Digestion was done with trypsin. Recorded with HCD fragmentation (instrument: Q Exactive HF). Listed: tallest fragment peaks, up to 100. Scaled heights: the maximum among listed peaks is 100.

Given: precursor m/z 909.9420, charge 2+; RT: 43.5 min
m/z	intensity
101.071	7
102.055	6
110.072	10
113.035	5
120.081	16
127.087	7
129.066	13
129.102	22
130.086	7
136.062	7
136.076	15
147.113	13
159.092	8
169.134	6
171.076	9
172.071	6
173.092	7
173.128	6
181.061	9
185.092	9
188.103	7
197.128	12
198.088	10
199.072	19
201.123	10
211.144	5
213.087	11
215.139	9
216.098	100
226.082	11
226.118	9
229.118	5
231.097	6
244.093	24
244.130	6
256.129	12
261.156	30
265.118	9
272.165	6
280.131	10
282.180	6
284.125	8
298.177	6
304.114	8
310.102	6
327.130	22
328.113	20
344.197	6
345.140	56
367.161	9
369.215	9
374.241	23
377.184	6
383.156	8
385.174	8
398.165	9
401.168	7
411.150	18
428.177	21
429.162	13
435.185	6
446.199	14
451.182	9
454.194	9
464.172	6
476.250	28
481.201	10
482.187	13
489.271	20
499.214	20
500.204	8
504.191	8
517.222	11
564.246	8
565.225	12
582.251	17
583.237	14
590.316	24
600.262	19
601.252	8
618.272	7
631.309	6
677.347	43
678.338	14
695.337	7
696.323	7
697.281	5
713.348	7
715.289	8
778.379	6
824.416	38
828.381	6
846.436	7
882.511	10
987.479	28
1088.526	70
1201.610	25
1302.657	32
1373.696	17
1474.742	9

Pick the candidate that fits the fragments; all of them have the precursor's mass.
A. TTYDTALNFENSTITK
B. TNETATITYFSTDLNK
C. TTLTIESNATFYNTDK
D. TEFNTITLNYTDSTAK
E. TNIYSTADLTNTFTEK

TNETATITYFSTDLNK, option B. Totals of matched b and y ions: 3 for A, 17 for B, 1 for C, 2 for D and 2 for E.

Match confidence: very high
Assignments: 147.11 y1 | 261.16 y2 | 374.24 y3 | 489.27 y4 | 590.32 y5 | 677.35 y6 | 824.42 y7 | 987.48 y8 | 1088.53 y9 | 1201.61 y10 | 1302.66 y11 | 1373.70 y12 | 1474.74 y13 | 216.10 b2 | 345.14 b3 | 517.22 b5 | 618.27 b6 | 129.10 y1-H2O | 130.09 y1-NH3 | 244.13 y2-NH3 | 198.09 b2-H2O | 199.07 b2-NH3 | 327.13 b3-H2O | 328.11 b3-NH3 | 428.18 b4-H2O | 429.16 b4-NH3 | 499.21 b5-H2O | 500.20 b5-NH3 | 600.26 b6-H2O | 601.25 b6-NH3 | 713.35 b7-H2O | 188.10 a2 | 173.09 internal TA | 197.13 internal TI-H2O | 201.12 internal DL-CO | 213.09 internal ET-H2O | 215.14 internal TI | 226.08 internal NE-H2O | 229.12 internal DL | 231.10 internal ET | 244.09 internal NE | 265.12 internal TY | 304.11 internal STD | 451.18 internal FSTD | 102.06 immonium E | 120.08 immonium F | 136.08 immonium Y